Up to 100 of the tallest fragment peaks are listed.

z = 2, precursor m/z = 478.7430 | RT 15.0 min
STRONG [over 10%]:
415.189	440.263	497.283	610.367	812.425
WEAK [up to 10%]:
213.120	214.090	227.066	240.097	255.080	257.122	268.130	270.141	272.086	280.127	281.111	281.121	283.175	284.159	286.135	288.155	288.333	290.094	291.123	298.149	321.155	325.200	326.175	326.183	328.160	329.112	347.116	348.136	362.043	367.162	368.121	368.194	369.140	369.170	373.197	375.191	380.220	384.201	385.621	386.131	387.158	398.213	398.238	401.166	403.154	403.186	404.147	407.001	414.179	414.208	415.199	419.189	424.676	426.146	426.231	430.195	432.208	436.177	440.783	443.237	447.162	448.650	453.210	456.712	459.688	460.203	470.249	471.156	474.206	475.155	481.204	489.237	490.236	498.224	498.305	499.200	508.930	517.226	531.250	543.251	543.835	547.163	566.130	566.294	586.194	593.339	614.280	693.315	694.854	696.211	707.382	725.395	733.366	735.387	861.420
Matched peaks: y5 at 497.28, y4 at 440.26, y6 at 610.37, y8 at 812.43, y7 at 725.40, b6 at 517.23, y6-NH3 at 593.34, a5 at 432.21, b4 at 347.12, y7-H2O at 707.38, b4-H2O at 329.11, y3-NH3 at 326.18, y3-H2O at 325.20, b5 at 460.20, b7 at 614.28, b8-H2O at 693.32
Plausible peptides:
  GSSDLGPPAR (very high, 99%)
Modified residues: none; Molecular formula: C39H65N13O15; Calculated mass: 955.4723 Da; Precursor mass error: -0.9 ppm; Protein match: TonB-dependent receptor (CCNA_00214, A0A0H3C421); Position in protein: 573-582; Species: Caulobacter vibrioides

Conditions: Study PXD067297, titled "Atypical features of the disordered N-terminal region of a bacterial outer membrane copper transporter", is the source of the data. The sample was obtained from Caulobacter vibrioides NA1000. Sample conditions: strain: NA1000; medium: PYE. Proteins were cut into peptides with trypsin. Data were collected on timsTOF Pro.